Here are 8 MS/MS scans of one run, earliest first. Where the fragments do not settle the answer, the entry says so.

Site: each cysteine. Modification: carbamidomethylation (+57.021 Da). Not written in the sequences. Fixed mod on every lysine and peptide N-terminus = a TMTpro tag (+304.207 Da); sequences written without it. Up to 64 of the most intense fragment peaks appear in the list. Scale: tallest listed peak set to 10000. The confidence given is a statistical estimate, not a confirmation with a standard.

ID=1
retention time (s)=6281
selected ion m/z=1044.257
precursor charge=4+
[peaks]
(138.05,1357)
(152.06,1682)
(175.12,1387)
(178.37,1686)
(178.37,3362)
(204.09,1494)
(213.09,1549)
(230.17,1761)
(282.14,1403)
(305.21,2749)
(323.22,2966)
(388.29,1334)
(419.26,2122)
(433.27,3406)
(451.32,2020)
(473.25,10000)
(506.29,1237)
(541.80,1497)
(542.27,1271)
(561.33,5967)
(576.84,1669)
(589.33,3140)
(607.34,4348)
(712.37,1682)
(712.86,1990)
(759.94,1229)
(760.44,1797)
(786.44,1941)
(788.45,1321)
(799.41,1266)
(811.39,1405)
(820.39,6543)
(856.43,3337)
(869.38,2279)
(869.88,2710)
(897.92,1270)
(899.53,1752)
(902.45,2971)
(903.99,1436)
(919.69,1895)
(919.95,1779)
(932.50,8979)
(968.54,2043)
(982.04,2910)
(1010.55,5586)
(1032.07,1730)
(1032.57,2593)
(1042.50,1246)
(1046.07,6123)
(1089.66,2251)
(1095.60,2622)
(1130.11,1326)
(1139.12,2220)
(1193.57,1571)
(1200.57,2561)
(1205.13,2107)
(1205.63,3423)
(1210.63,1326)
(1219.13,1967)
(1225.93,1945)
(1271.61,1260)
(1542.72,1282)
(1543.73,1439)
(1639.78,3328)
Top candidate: QQPQLPRPPTAGGSSGVGAVSCPPSSAGTWGSGLS(+79.97)PGGSR - 99%
Calculated monoisotopic mass: 4173.0024 Da
Annotated peaks: y1 (175.12); int PPS (282.14); cleaved tag (305.21); b1 (433.27); y5 (473.25); y6-H3PO4 (542.27); b2 (561.33); b7^2+ (576.84); y8-H3PO4 (712.37); b11^2+ (759.94); b11^2+ iso1 (760.44); b4 (786.44); b12^2+ (788.45); y9-H3PO4 (799.41); y18-H3PO4^2+ (820.39); y10-H3PO4 (856.43); y18^2+ (869.38); y18^2+ iso1 (869.88); b5 (899.53); b15^2+ (903.99); b16^2+ (932.50); b17^2+ (982.04); b18^2+ (1010.55); y11-H3PO4 (1042.50); b19^2+ (1046.07); b20^2+ (1095.60); b21-H2O^2+ (1130.11); b21^2+ (1139.12); y13-H3PO4 (1200.57); b22-NH3^2+ (1210.63); b22^2+ (1219.13); y14-H3PO4 (1271.61); y17-H3PO4 (1542.72); y17-H3PO4 iso1 (1543.73); y18-H3PO4 (1639.78)

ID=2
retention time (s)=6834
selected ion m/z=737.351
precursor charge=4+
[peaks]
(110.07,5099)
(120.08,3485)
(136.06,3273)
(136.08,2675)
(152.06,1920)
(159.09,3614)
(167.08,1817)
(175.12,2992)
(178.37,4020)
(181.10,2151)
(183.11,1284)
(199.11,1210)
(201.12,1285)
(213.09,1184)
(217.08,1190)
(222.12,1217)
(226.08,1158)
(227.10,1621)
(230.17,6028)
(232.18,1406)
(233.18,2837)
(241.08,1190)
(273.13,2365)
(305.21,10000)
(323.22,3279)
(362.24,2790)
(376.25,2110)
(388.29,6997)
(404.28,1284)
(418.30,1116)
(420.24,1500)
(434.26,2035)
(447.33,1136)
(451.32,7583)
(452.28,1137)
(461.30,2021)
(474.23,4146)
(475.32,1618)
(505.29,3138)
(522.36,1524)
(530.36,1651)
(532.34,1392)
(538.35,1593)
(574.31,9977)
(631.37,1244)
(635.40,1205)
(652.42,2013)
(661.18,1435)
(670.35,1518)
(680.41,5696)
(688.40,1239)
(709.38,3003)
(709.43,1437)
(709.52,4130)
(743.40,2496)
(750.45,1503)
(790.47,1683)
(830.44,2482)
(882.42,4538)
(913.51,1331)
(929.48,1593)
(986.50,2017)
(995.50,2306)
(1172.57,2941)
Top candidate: EFGEDLVEQNSSYVQDS(+79.97)PSK - 55%; alternatively EFGEDLVEQNSSY(+79.97)VQDSPSK - 15%; alternatively EFGEDLVEQNS(+79.97)SYVQDSPSK - 10%; alternatively EFGEDLVEQNSS(+79.97)YVQDSPSK - 10%
The fragments leave the site open.
Annotated peaks for the leading candidate: imm. F (120.08); imm. Y (136.08); cleaved tag (305.21); b1 (434.26); y1 (451.32); y2 (538.35); y3 (635.40); b5 (882.42); b6 (995.50)

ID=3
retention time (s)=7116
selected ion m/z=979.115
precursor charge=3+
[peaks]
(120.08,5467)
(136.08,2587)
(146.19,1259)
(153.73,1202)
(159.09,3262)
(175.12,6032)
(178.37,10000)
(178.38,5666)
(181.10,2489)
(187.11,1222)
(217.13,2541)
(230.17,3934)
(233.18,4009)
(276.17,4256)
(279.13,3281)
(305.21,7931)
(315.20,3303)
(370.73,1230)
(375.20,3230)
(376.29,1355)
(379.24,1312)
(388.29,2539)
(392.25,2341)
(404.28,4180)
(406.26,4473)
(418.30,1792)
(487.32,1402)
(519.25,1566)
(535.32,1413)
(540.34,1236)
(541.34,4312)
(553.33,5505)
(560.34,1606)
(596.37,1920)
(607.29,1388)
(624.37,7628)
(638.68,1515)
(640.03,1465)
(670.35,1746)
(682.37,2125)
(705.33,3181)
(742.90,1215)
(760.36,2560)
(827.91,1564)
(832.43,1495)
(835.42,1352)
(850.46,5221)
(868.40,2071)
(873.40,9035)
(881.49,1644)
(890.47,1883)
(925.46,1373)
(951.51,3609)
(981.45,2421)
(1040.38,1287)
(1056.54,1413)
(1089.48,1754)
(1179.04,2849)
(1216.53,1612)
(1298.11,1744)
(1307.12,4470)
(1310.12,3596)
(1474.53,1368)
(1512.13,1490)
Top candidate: LS(+79.97)LM(+15.99)EPESEFRDIDNPSAEAER - 90%
Calculated monoisotopic mass: 2934.3279 Da
Annotated peaks: imm. F (120.08); y1 (175.12); y5-H2O^2+ (279.13); cleaved tag (305.21); y3 (375.20); b1 (418.30); b2-H3PO4 (487.32); y13^2+ (760.36); y15^2+ (868.40); y8 (873.40); b13-H3PO4^2+ (925.46); y17^2+ (981.45); y11 (1216.53)

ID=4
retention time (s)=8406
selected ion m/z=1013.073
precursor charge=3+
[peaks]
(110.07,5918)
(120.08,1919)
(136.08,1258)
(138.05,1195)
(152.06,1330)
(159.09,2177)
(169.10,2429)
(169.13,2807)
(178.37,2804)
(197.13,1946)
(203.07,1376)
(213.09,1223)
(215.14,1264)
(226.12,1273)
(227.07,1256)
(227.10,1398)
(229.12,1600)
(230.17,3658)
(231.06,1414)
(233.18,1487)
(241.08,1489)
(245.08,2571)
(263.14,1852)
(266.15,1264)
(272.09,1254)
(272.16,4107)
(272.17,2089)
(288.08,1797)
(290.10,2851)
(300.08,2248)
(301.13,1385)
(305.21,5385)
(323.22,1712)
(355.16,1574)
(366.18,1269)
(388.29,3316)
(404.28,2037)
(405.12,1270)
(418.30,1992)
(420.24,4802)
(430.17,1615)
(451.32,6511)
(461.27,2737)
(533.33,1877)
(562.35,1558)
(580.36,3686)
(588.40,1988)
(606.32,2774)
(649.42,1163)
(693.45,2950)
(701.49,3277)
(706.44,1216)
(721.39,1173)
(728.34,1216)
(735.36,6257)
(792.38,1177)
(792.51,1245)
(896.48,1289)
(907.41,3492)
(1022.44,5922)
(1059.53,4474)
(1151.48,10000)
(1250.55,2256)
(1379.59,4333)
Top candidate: DWEGDDEVELAQVEHYAEDDS(+79.97)DS - 70%; alternatively DWEGDDEVELAQVEHY(+79.97)AEDDSDS - 15%; alternatively DWEGDDEVELAQVEHYAEDDSDS(+79.97) - 15%
The fragments leave the site open.
Annotated peaks for the leading candidate: imm. H (110.07); imm. Y (136.08); imm. W (159.09); y2-H2O (203.07); int GDD (288.08); y3-H3PO4 (290.10); cleaved tag (305.21); int VEH (366.18); y4-H3PO4 (405.12); b1 (420.24); int EHY (430.17); b2 (606.32); b3 (735.36); b4 (792.38); b5 (907.41); b6 (1022.44); b7 (1151.48); b8 (1250.55); b9 (1379.59)

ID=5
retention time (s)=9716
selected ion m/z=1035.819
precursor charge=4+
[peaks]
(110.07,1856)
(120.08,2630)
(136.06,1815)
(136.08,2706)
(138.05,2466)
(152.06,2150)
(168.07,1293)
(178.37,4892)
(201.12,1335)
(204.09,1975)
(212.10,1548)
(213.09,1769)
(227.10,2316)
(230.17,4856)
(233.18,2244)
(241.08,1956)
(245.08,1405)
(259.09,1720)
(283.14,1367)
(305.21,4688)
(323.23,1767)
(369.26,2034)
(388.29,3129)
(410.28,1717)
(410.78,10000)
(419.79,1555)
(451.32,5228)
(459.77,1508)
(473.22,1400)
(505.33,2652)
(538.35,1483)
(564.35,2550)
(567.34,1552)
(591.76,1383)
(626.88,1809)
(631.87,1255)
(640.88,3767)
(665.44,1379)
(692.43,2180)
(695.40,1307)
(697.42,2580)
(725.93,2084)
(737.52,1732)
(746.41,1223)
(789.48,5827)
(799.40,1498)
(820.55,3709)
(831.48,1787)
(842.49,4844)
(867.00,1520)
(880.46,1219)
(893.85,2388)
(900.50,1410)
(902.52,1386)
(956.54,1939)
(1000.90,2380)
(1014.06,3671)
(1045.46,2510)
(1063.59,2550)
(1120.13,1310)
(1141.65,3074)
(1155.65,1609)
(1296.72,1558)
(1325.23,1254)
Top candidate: KT(+79.97)PESFLGPNAALVDLDSLVSRPGPTPPGSK - 98%
Calculated monoisotopic mass: 4139.2489 Da
Annotated peaks: imm. F (120.08); int SL (201.12); int PN (212.10); int PE (227.10); int PNA (283.14); cleaved tag (305.21); b1^2+ (369.26); b2-H3PO4^2+ (410.78); y1 (451.32); b2^2+ (459.77); y2 (538.35); b5-H3PO4^2+ (567.34); b6-H3PO4^2+ (640.88); y4 (692.43); b7-H3PO4^2+ (697.42); b8-H3PO4^2+ (725.93); b1 (737.52); b7^2+ (746.41); y5 (789.48); b2-H3PO4 (820.55); b10-H3PO4^2+ (831.48); y14^2+ (842.49); b11-H3PO4^2+ (867.00); b10^2+ (880.46); b12-H3PO4^2+ (902.52); y16^2+ (956.54); y17^2+ (1014.06); y18^2+ (1063.59); y19^2+ (1120.13); y9 (1141.65); y20^2+ (1155.65); y23^2+ (1296.72); y24^2+ (1325.23)

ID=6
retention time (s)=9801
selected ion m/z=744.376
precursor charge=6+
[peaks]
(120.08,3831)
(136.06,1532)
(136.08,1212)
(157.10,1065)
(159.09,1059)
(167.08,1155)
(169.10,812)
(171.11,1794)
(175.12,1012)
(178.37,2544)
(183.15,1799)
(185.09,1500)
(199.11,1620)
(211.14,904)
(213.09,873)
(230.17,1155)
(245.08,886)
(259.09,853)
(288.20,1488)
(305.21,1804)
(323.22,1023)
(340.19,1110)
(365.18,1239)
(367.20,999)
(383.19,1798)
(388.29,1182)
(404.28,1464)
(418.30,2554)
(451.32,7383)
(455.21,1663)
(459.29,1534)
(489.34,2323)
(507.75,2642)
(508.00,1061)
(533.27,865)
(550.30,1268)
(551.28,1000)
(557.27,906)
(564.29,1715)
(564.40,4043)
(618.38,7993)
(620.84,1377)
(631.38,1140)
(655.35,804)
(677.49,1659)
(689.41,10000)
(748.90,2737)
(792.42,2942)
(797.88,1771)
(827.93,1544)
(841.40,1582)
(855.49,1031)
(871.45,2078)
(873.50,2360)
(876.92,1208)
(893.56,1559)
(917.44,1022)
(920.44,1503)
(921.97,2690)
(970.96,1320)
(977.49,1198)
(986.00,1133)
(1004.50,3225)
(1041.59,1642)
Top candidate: LAEAPSPAPTPSPTPLEDFGLQTSASPGRLS(+79.97)PDFVEELR - 90%
Calculated monoisotopic mass: 4460.2113 Da
Annotated peaks: imm. F (120.08); int PS-CO (157.10); int PS-H2O (167.08); int AP (169.10); int GL (171.11); y1 (175.12); int PL-CO (183.15); int PS (185.09); int PT (199.11); int PL (211.14); int PD (213.09); int ED (245.08); int EE (259.09); y2 (288.20); cleaved tag (305.21); int PLE (340.19); int PAPT (367.20); int PTPS (383.19); b1 (418.30); int PLED (455.21); b2 (489.34); int PSPAPT (551.28); b3 (618.38); b4 (689.41); y13-H3PO4^2+ (748.90); y6 (792.42); y13^2+ (797.88); y15-H3PO4^2+ (827.93); y14^2+ (841.40); b6-H2O (855.49); y16-H3PO4^2+ (871.45); b6 (873.50); y15^2+ (876.92); y16^2+ (920.44); y17-H3PO4^2+ (921.97); y17^2+ (970.96); y18-H3PO4^2+ (986.00); y8 (1004.50); b8 (1041.59)

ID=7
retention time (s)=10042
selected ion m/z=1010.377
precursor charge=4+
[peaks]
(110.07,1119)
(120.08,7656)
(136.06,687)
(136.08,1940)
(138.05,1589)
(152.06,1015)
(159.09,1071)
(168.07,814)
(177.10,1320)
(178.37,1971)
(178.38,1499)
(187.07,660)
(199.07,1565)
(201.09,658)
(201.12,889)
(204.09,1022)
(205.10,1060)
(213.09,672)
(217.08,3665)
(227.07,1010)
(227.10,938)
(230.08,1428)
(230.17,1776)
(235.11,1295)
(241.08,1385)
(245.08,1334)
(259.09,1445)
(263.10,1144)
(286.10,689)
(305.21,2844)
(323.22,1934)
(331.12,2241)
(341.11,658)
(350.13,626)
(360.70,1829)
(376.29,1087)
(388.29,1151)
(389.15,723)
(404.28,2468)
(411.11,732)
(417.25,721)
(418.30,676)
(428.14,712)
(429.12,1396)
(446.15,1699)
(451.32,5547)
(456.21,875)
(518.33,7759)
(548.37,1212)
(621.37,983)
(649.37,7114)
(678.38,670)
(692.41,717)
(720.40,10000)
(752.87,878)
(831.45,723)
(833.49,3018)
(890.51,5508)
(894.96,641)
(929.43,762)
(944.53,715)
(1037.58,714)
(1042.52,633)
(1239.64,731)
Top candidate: VNMALGFSDFDLS(+79.97)EGDDDDHDGDDAENDVDNS(+79.97)E - 75%; alternatively VNMALGFS(+79.97)DFDLSEGDDDDHDGDDAENDVDNS(+79.97)E - 15%
The fragments leave the site open.
Annotated peaks for the leading candidate: imm. H (110.07); imm. F (120.08); int GF-CO (177.10); int EG (187.07); int AE (201.09); int GF (205.10); y2-H3PO4 (217.08); int ND (230.08); int FS (235.11); int DF (263.10); cleaved tag (305.21); y3-H3PO4 (331.12); int FSD (350.13); a1 (376.29); b1 (404.28); y4-H3PO4 (446.15); b2 (518.33); a3 (621.37); b3 (649.37); a4 (692.41); b4 (720.40); b5 (833.49); b6 (890.51); b7 (1037.58); b9 (1239.64)

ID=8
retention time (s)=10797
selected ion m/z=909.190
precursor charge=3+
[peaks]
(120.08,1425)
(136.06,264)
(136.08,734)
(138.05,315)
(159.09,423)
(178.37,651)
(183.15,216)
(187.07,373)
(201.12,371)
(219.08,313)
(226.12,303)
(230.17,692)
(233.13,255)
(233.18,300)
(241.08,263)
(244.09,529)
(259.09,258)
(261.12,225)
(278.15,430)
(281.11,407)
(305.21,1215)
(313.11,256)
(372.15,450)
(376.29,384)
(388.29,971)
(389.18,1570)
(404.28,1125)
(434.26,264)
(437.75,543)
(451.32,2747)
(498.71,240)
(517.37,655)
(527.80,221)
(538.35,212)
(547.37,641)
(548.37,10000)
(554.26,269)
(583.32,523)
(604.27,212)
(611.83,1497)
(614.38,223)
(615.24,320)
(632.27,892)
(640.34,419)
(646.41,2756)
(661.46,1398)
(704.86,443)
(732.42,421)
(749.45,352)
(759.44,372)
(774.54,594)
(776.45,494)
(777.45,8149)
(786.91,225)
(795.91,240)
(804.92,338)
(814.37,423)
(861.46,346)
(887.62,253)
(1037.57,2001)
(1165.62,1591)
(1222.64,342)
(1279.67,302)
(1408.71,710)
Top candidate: VLEMPYQGGELSMVILLPK - 99%
Calculated monoisotopic mass: 2724.5455 Da
Annotated peaks: imm. Y (136.08); int GE (187.07); int LS (201.12); int SM (219.08); int PY-CO (233.13); int GGE (244.09); int PY (261.12); cleaved tag (305.21); int QGGE (372.15); a1 (376.29); int PYQ (389.18); b1 (404.28); y1 (451.32); b2 (517.37); y2 (548.37); int PYQGGE (632.27); b3 (646.41); y3 (661.46); a4 (749.45); b4-H2O (759.44); y4 (774.54); b4 (777.45); y5 (887.62); b6 (1037.57); b7 (1165.62); b8 (1222.64); b9 (1279.67); b10 (1408.71)

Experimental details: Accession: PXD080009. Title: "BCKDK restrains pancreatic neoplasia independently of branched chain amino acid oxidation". The sample was obtained from Mus musculus. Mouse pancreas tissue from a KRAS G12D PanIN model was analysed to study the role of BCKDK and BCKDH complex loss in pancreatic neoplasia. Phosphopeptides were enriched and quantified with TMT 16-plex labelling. The sample: material: pancreas tissue; extract: phosphopeptide enrichment (Fe-NTA). Digestion: trypsin. Setup: Orbitrap Fusion Lumos, HCD.